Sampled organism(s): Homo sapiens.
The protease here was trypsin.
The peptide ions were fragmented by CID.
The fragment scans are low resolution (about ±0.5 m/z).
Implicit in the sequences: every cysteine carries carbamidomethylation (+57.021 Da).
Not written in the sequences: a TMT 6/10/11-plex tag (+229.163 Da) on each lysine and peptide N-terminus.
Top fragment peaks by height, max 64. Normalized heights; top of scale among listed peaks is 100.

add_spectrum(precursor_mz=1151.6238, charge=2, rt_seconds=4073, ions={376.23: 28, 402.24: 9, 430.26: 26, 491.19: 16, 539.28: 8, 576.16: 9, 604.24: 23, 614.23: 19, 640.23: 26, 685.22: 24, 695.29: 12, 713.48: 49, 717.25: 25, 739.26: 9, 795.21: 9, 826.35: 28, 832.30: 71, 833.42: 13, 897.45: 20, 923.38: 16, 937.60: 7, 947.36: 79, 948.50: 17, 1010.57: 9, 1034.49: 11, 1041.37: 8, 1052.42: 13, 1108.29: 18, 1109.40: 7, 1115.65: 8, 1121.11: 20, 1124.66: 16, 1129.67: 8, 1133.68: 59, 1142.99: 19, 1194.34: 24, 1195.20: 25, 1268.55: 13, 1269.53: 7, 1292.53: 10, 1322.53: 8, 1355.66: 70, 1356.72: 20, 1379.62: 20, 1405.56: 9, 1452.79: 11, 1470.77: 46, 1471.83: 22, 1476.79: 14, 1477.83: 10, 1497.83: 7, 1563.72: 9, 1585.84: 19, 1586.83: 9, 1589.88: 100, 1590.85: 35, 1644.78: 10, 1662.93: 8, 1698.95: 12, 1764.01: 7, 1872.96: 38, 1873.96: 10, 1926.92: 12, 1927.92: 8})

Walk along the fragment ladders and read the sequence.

Precursor record: m/z 1151.6238 | charge 2+ | neutral mass 2301.233 Da.

y ladder as read from the C-terminus, with water plus a proton (19.018) as the base:
y1 376.23: +357.21 = K(+229.16)
y2 539.28: +163.05 = Y
y3 640.23: +100.95 = T
y4 739.26: +99.03 = V
y5 826.35: +87.09 = S
y6 897.45: +71.10 = A
y7 1010.57: +113.12 = L/I
y8 1124.66: +114.09 = N
y10 1268.55: +143.89 = a mass that would fit G + S
y11 1355.66: +87.11 = S
y12 1470.77: +115.11 = D
Spacing between the final y ion and MH+: 831.47 = a gap, not read here

Take a proton (1.007) as the start and read the b series from the N-terminus:
b2 491.19: +490.18 = a mass that would fit C(+57.02) + T, or F + N, or M(+15.99) + N, after taking off the terminal +229.16
b3 604.24: +113.05 = L/I
b4 717.25: +113.01 = L/I
b5 832.30: +115.05 = D
b6 947.36: +115.06 = D
b7 1034.49: +87.13 = S
b? 1292.53: +258.04 = perhaps E + E
b? 1405.56: +113.03 = L/I
b? 1563.72: +158.16 = a mass that would fit A + S, or G + T
b? 1662.93: +99.21 = V
b? 1926.92: +263.99 = a mass that would fit T + Y
From the end of the b ladder to the whole peptide (MH+, less water): 357.31 = K(+229.16)

Sequence with mass gaps: <490.18>LLDDS<143.89>NLASVTYK. L stands for leucine or isoleucine, which have the same mass.

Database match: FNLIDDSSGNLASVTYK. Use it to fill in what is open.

- (tmt)-FN: calculated 490.274, observed 490.18
- SG: calculated 144.053, observed 143.89
The peptide's calculated mass is 2301.226 Da.

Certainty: 0.99
Annotation: y1 at 376.23; y2 at 539.28; y3 at 640.23; y4 at 739.26; y5 at 826.35; y6 at 897.45; y7 at 1010.57; y8 at 1124.66; y10 at 1268.55; y11 at 1355.66; y12 at 1470.77; b2 at 491.19; b3 at 604.24; b4 at 717.25; b5 at 832.30; b6 at 947.36; b7 at 1034.49; b10 at 1292.53; b11 at 1405.56; b13 at 1563.72; b14 at 1662.93; b16 at 1926.92; b14-H2O at 1644.78; a3 at 576.16; b5 isotope at 833.42; b6 isotope at 948.50; y10 isotope at 1269.53; y11 isotope at 1356.72; y12 isotope at 1471.83; b16 isotope at 1927.92